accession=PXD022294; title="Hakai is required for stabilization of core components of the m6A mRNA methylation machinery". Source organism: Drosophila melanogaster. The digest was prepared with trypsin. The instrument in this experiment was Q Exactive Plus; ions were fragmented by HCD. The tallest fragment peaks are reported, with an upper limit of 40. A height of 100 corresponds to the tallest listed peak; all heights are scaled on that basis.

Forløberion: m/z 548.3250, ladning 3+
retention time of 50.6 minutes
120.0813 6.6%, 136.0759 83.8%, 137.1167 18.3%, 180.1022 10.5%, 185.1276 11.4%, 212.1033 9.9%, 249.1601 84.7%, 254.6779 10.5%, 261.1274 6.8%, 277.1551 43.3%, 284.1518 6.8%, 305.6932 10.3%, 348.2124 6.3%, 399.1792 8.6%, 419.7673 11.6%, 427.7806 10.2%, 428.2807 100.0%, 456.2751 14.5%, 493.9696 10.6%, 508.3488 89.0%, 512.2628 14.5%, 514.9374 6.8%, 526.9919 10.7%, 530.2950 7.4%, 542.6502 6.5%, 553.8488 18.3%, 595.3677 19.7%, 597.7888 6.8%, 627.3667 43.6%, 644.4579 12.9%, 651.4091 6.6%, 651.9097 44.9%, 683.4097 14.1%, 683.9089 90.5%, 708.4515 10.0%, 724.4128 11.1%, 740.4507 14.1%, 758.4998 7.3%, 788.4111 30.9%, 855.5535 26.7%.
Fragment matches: y7^2+ 428.2807, y11^2+ 683.9089, y4 508.3488, a2 249.1601, Imm-Y 136.0759, y11-CH4SO^2+ 651.9097, y10^2+ 627.3667, b2 277.1551, b6 788.4111, y7 855.5535, y10-CH4SO^2+ 595.3677, y9^2+ 553.8488, y11^3+ 456.2751, internal IM(ox)K(+8)D 512.2628, y12^2+ 740.4507, y5 644.4579, y7-NH3^2+ 419.7673, y1 185.1276, b6-CH4SO 724.4128, parent-CH4SO^3+ 526.9919, y12^3+ 493.9696, y4^2+ 254.6779, y12-CH4SO^2+ 708.4515, internal PN 212.1033, internal M(ox)K(+8)D 399.1792, y6 758.4998, internal IM(ox) 261.1274, internal M(ox)K(+8) 284.1518, parent-NH3^3+ 542.6502, internal PNK(+8) 348.2124
Sequence: YLIM(ox)K(+8)DPNK(+8)PIIR(+10)
Probability: 99%
Calculated monoisotopic mass: 1641.9487 Da
Precursor error: +2.7 ppm
Intensity explained: 90%
Backbone bonds with an ion: 9 of 12
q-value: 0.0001
Species: Drosophila melanogaster
Order not fixed by the main ion series: K5-D6, P10-I12